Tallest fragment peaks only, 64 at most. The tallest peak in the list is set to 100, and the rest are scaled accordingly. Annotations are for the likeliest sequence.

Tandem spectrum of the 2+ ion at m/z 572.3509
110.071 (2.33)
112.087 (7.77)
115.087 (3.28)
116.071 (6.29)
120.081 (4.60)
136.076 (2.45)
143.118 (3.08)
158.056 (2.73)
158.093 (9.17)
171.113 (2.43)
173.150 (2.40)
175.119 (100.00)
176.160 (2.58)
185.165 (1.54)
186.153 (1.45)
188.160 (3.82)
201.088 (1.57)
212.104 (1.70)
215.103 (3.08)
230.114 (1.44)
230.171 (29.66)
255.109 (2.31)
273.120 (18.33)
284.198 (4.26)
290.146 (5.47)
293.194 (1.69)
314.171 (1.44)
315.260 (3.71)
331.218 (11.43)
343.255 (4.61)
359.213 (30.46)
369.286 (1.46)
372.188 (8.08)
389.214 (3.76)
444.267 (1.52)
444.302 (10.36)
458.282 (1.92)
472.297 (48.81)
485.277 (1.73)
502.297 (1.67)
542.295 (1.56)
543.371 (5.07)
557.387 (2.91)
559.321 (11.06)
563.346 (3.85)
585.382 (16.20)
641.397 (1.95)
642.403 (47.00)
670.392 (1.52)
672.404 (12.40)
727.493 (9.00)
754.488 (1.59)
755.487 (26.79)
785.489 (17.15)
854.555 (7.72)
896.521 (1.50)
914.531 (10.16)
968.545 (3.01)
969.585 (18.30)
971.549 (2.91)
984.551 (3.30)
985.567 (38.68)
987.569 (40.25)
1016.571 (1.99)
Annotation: 175.119 y1 +R, 290.146 y2 +D, 389.214 y3 +V, 502.297 y4 +I, 559.321 y5 +G, 672.404 y6 +L, 785.489 y7 +I, 359.213 b1 +[+229.1629]-E, 472.297 b2 +I, 585.382 b3 +L, 642.403 b4 +G, 755.487 b5 +I, 854.555 b6 +V, 969.585 b7 +D, 158.093 y1-NH3, 273.120 y2-NH3, 372.188 y3-NH3, 485.277 y4-NH3, 542.295 y5-NH3, 331.218 a1, 444.302 a2, 557.387 a3, 727.493 a5, 563.346 precursor-H2O++, 143.118 LG-CO internal, 171.113 LG internal, 215.103 VD internal, 284.198 ILG internal, 112.087 imm R-NH3, 230.171 tag ion
Best match: [+229.1629]-EILGIVDR [secure]
Modified residues: a TMT 6/10/11-plex tag on the N-terminus
Chemical formula: C48[13C]4H91N12[15N]O15
Precursor mass error: +0.9 ppm
Intensity explained: 74%
Cleavages seen: 7 of 7
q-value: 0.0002
Protein match: FHA domain containing protein (Synpcc7942_2050, Q31LI9)
Position in protein: 343-350
Organism: Synechococcus elongatus
Neutral mass: 1142.687 Da
Order not shown by the fragments: none

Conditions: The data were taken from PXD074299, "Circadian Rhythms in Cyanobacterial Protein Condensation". Sample organism: Synechococcus elongatus PCC 7942 = FACHB-805. The proteins were cleaved with trypsin. Spectra were acquired by HCD fragmentation; the instrument was Orbitrap Fusion Lumos.